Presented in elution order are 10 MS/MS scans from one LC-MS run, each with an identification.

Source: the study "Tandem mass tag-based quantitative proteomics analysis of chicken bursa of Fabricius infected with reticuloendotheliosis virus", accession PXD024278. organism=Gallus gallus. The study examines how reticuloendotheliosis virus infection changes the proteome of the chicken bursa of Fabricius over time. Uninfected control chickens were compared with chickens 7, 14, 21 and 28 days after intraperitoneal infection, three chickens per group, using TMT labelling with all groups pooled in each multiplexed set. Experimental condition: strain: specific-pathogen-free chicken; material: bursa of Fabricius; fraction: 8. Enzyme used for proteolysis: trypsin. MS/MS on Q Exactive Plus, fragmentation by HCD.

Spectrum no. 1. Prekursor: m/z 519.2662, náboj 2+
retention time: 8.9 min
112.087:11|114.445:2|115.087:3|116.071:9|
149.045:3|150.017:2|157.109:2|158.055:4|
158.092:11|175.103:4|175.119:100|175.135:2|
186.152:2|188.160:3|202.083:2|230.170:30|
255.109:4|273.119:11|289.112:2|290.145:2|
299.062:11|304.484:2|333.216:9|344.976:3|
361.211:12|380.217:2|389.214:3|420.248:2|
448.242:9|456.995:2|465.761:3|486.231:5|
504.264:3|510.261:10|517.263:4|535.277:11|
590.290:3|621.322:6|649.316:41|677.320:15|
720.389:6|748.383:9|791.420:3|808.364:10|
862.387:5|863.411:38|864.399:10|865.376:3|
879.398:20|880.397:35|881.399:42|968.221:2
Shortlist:
#1 (tmt)-MSSNVDR, almost certain, 99%
Precursor mass error: +0.4 ppm
Cleavages seen: 6 of 6
Fragment assignments: 112.087 -> immonium R-NH3, 157.109 -> y(1)-H2O, 158.092 -> y(1)-NH3, 175.119 -> y(1), 202.083 -> internal SN, 230.170 -> intact tag, 273.119 -> y(2)-NH3, 289.112 -> internal SSN, 290.145 -> y(2), 333.216 -> a(1), 361.211 -> b(1), 389.214 -> y(3), 420.248 -> a(2), 448.242 -> b(2), 486.231 -> y(4)-NH3, 510.261 -> precursor-H2O^2, 517.263 -> b(3)-H2O, 535.277 -> b(3), 590.290 -> y(5), 621.322 -> a(4), 649.316 -> b(4), 677.320 -> y(6), 720.389 -> a(5), 748.383 -> b(5), 863.411 -> b(6)

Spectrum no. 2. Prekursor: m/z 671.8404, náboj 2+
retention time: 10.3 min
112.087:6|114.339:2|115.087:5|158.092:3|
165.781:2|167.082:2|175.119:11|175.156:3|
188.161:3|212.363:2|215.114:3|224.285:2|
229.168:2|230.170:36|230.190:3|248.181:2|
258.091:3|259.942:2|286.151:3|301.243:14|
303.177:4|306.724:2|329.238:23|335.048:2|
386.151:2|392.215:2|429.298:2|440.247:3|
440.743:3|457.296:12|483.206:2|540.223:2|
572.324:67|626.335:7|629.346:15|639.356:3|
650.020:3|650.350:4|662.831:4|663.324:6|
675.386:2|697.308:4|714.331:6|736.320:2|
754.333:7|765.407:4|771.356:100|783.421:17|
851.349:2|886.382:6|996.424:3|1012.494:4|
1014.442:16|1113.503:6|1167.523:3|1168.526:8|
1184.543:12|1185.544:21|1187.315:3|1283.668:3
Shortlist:
#1 (tmt)-VQDGPGPC(cam)AGR, almost certain, 99%
Precursor mass error: +0.0 ppm
Cleavages seen: 7 of 10
Fragment assignments: 112.087 -> immonium R-NH3, 158.092 -> y(1)-NH3, 175.119 -> y(1), 215.114 -> y(2)-NH3, 230.170 -> intact tag, 258.091 -> internal PC(cam), 286.151 -> y(3)-NH3, 301.243 -> a(1), 303.177 -> y(3), 329.238 -> b(1), 386.151 -> internal GPC(cam)A, 429.298 -> a(2), 457.296 -> b(2), 540.223 -> internal PGPC(cam)AG, 572.324 -> b(3), 629.346 -> b(4), 662.831 -> precursor-H2O^2, 663.324 -> precursor-NH3^2, 697.308 -> y(7)-NH3, 714.331 -> y(7), 754.333 -> y(8)-NH3, 765.407 -> b(6)-H2O, 771.356 -> y(8), 783.421 -> b(6), 886.382 -> y(9), 996.424 -> y(10)-H2O, 1014.442 -> y(10)

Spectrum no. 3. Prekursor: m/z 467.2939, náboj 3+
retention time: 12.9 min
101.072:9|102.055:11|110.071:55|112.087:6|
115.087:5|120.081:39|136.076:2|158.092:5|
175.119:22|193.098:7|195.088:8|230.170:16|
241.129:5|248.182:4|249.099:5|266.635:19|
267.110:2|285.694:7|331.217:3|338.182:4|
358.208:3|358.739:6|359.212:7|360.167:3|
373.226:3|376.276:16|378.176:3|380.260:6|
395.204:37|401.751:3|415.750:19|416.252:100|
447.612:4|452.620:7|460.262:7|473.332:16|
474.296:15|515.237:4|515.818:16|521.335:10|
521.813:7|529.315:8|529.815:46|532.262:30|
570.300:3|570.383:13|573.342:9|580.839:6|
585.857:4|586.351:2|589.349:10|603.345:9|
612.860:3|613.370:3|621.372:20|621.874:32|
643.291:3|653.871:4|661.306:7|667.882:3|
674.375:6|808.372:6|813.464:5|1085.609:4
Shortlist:
#1 (tmt)-ETITRPPK(tmt), highly likely, 90%
Precursor mass error: -0.1 ppm
Cleavages seen: 6 of 7
Fragment assignments: 102.055 -> immonium E, 112.087 -> immonium R-NH3, 230.170 -> intact tag, 285.694 -> y(3)^2, 331.217 -> a(1), 359.212 -> b(1), 376.276 -> y(1), 415.750 -> b(5)^2, 460.262 -> b(2), 473.332 -> y(2), 521.335 -> y(7)^2, 570.383 -> y(3), 573.342 -> b(3), 813.464 -> b(5)-NH3

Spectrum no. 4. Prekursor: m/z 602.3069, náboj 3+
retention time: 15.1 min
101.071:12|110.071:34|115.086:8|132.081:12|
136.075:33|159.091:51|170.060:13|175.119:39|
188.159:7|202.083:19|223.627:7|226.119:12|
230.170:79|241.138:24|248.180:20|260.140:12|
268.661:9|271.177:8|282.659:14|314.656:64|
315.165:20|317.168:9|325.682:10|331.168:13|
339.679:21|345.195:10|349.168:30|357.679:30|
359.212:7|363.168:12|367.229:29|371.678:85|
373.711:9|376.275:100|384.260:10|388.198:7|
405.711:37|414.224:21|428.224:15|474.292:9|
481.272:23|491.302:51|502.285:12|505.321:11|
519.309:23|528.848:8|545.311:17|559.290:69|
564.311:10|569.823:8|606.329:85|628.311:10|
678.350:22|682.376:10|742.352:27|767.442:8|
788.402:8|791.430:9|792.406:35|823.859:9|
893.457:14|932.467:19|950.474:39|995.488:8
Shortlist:
#1 (tmt)-HNM(ox)NIGTWDDK(tmt), almost certain, 99%
Precursor mass error: +0.5 ppm
Cleavages seen: 10 of 10
Fragment assignments: 110.071 -> immonium H, 159.091 -> immonium W, 230.170 -> intact tag, 241.138 -> b(2)^2, 314.656 -> b(3)^2, 363.168 -> b(4)-NH3^2, 367.229 -> b(1), 371.678 -> b(4)^2, 376.275 -> y(1), 388.198 -> y(4)-NH3^2, 428.224 -> b(5)^2, 481.272 -> b(2), 491.302 -> y(2), 564.311 -> b(3)-CH4SO, 606.329 -> y(3), 628.311 -> b(3), 678.350 -> b(4)-CH4SO, 742.352 -> b(4), 791.430 -> b(5)-CH4SO, 792.406 -> y(4), 893.457 -> y(5), 932.467 -> y(6)-H2O, 950.474 -> y(6), 995.488 -> b(7)-H2O

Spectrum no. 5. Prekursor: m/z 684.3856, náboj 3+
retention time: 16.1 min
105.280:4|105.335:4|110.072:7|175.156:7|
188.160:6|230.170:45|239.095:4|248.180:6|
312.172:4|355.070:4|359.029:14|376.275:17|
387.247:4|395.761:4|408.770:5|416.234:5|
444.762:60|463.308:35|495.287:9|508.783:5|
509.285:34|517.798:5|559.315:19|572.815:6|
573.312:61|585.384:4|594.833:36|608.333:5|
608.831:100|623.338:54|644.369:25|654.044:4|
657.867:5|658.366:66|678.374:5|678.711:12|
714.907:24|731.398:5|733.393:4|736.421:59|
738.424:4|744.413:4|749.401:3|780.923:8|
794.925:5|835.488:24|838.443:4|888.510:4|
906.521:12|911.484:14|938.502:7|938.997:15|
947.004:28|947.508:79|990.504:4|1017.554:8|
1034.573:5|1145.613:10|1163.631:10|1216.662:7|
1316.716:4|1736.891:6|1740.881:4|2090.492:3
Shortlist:
#1 (tmt)-GEK(tmt)DEQAVLC(cam)SK(tmt), almost certain, 99%
Precursor mass error: +0.6 ppm
Cleavages seen: 10 of 11
Fragment assignments: 230.170 -> intact tag, 312.172 -> y(3)^2, 376.275 -> y(1), 387.247 -> b(3)^2, 416.234 -> b(2), 444.762 -> b(4)^2, 463.308 -> y(2), 508.783 -> y(7)-H2O^2, 509.285 -> b(5)^2, 517.798 -> y(7)^2, 573.312 -> b(6)^2, 608.831 -> b(7)^2, 623.338 -> y(3), 658.366 -> b(8)^2, 678.374 -> precursor-H2O^3, 678.711 -> precursor-NH3^3, 714.907 -> b(9)^2, 736.421 -> y(4), 794.925 -> b(10)^2, 835.488 -> y(5), 838.443 -> b(11)^2, 888.510 -> b(4), 906.521 -> y(6), 1017.554 -> b(5), 1034.573 -> y(7), 1145.613 -> b(6), 1163.631 -> y(8), 1216.662 -> b(7)

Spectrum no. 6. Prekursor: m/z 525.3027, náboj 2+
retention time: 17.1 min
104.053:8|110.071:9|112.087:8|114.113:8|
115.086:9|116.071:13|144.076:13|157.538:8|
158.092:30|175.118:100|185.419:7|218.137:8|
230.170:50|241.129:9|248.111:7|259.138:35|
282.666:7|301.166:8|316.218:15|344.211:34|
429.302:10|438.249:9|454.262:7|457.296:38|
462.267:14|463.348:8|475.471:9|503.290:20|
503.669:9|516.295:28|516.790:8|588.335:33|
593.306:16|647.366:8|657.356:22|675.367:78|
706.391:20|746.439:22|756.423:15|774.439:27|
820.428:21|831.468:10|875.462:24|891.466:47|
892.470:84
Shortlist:
#1 (tmt)-NLMSVTR, almost certain, 99%
Precursor mass error: +0.6 ppm
Cleavages seen: 6 of 6
Fragment assignments: 104.053 -> immonium M, 112.087 -> immonium R-NH3, 158.092 -> y(1)-NH3, 175.118 -> y(1), 230.170 -> intact tag, 259.138 -> y(2)-NH3, 316.218 -> a(1), 344.211 -> b(1), 429.302 -> a(2), 457.296 -> b(2), 462.267 -> y(4), 516.295 -> precursor-H2O^2, 516.790 -> precursor-NH3^2, 588.335 -> b(3), 593.306 -> y(5), 657.356 -> b(4)-H2O, 675.367 -> b(4), 706.391 -> y(6), 746.439 -> a(5), 756.423 -> b(5)-H2O, 774.439 -> b(5)

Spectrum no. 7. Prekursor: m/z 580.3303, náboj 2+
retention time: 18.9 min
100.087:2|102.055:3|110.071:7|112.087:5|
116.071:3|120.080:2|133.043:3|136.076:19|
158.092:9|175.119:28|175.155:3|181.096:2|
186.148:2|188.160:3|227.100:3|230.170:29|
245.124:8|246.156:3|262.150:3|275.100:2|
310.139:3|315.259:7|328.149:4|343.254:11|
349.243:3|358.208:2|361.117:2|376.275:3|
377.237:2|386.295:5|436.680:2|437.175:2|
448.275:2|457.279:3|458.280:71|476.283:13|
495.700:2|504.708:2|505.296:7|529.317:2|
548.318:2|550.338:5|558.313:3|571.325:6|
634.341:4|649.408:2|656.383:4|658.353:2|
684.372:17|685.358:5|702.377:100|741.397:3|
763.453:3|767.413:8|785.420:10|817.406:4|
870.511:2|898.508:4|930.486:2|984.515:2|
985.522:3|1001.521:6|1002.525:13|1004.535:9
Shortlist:
#1 (tmt)-LDPETLSR, almost certain, 99%
Precursor mass error: +1.1 ppm
Cleavages seen: 6 of 7
Fragment assignments: 102.055 -> immonium E, 112.087 -> immonium R-NH3, 158.092 -> y(1)-NH3, 175.119 -> y(1), 230.170 -> intact tag, 245.124 -> y(2)-NH3, 262.150 -> y(2), 310.139 -> internal PET-H2O, 315.259 -> a(1), 328.149 -> internal PET, 343.254 -> b(1), 358.208 -> y(3)-NH3, 458.280 -> b(2), 476.283 -> y(4), 571.325 -> precursor-H2O^2, 656.383 -> a(4), 684.372 -> b(4), 702.377 -> y(6), 767.413 -> b(5)-H2O, 785.420 -> b(5), 817.406 -> y(7), 870.511 -> a(6), 898.508 -> b(6)

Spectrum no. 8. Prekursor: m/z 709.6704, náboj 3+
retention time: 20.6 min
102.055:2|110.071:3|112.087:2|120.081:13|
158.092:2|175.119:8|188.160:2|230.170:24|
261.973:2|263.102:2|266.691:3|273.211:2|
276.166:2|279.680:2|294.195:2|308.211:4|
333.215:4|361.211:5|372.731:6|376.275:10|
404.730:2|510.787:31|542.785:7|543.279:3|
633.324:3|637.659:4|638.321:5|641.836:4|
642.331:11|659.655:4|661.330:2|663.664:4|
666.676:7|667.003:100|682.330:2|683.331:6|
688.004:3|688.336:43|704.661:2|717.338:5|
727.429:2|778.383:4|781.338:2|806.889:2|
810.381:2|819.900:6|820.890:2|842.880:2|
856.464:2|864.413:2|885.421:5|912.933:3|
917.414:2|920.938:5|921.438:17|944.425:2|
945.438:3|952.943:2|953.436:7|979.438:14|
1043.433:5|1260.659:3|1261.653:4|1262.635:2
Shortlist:
#1 (tmt)-MM(ox)GSEFDFEEM(ox)K(tmt)R, highly likely, 85%
#2 (tmt)-M(ox)MGSEFDFEEM(ox)K(tmt)R, less likely, 5%
The doubt is over which residue is modified.
Precursor mass error: +0.3 ppm
Cleavages seen: 7 of 12
Fragment assignments for the leading candidate: 102.055 -> immonium E, 112.087 -> immonium R-NH3, 120.081 -> immonium F, 158.092 -> y(1)-NH3, 175.119 -> y(1), 230.170 -> intact tag, 266.691 -> y(2)^2, 333.215 -> a(1), 361.211 -> b(1), 372.731 -> y(4)-CH4SO^2, 404.730 -> y(4)^2, 510.787 -> y(6)-CH4SO^2, 542.785 -> y(6)^2, 688.336 -> precursor-CH4SO^3, 717.338 -> b(5)-CH4SO, 778.383 -> y(11)-CH4SO^2, 781.338 -> b(5), 810.381 -> y(11)^2, 864.413 -> b(6)-CH4SO, 979.438 -> b(7)-CH4SO, 1043.433 -> b(7)

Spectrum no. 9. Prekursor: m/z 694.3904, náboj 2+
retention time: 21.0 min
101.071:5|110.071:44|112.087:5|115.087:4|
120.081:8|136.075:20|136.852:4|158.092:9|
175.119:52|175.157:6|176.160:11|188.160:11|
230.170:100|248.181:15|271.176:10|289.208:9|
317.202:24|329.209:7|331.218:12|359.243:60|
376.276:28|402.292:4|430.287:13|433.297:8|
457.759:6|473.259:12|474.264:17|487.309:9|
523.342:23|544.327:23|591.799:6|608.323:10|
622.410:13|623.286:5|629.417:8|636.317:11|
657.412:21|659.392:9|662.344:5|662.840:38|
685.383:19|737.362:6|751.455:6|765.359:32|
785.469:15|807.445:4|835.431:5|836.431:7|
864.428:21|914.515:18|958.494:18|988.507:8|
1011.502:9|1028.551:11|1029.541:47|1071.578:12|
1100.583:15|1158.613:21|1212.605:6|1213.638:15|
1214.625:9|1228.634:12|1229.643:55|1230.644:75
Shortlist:
#1 (tmt)-SLGGLQEDALR, almost certain, 99%
Precursor mass error: -0.5 ppm
Cleavages seen: 10 of 10
Fragment assignments: 101.071 -> immonium Q, 112.087 -> immonium R-NH3, 158.092 -> y(1)-NH3, 175.119 -> y(1), 230.170 -> intact tag, 271.176 -> y(2)-NH3, 289.208 -> a(1), 317.202 -> b(1), 359.243 -> y(3), 402.292 -> a(2), 430.287 -> b(2), 474.264 -> y(4), 487.309 -> b(3), 544.327 -> b(4), 629.417 -> a(5), 657.412 -> b(5), 685.383 -> precursor-H2O^2, 785.469 -> b(6), 914.515 -> b(7), 958.494 -> y(9), 1029.541 -> b(8), 1071.578 -> y(10), 1100.583 -> b(9)

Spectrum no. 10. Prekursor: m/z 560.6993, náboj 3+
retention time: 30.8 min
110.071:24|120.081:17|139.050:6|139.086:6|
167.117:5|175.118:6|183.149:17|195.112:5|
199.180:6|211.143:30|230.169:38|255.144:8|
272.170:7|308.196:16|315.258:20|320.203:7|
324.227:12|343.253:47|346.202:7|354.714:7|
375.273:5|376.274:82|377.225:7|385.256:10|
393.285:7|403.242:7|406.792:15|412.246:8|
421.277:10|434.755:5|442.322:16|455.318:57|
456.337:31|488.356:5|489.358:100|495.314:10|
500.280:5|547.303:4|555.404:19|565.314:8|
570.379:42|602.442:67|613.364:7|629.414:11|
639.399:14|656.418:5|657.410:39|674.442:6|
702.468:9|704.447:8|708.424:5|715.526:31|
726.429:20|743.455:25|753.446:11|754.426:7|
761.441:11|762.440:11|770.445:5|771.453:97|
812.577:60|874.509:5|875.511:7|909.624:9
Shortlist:
#1 (tmt)-ILNSNPPLIIK(tmt), almost certain, 99%
Precursor mass error: +0.6 ppm
Cleavages seen: 10 of 10
Fragment assignments: 167.117 -> internal PP-CO, 183.149 -> internal PL-CO, 195.112 -> internal PP, 211.143 -> internal PL, 230.169 -> intact tag, 308.196 -> internal PPL, 315.258 -> a(1), 324.227 -> internal PLI, 343.253 -> b(1), 376.274 -> y(1), 406.792 -> y(5)^2, 421.277 -> internal PPLI, 455.318 -> y(6)^2, 456.337 -> b(2), 489.358 -> y(2), 570.379 -> b(3), 602.442 -> y(3), 629.414 -> a(4), 639.399 -> b(4)-H2O, 657.410 -> b(4), 715.526 -> y(4), 743.455 -> a(5), 753.446 -> b(5)-H2O, 754.426 -> b(5)-NH3, 771.453 -> b(5), 812.577 -> y(5), 909.624 -> y(6)
Looks chimeric with: (tmt)-IVIFPEHLDIPR [z=3] - 175.118 -> y(1), 272.170 -> y(2), 385.256 -> y(3), 442.322 -> b(2), 500.280 -> y(4), 555.404 -> b(3), 613.364 -> y(5), 702.468 -> b(4)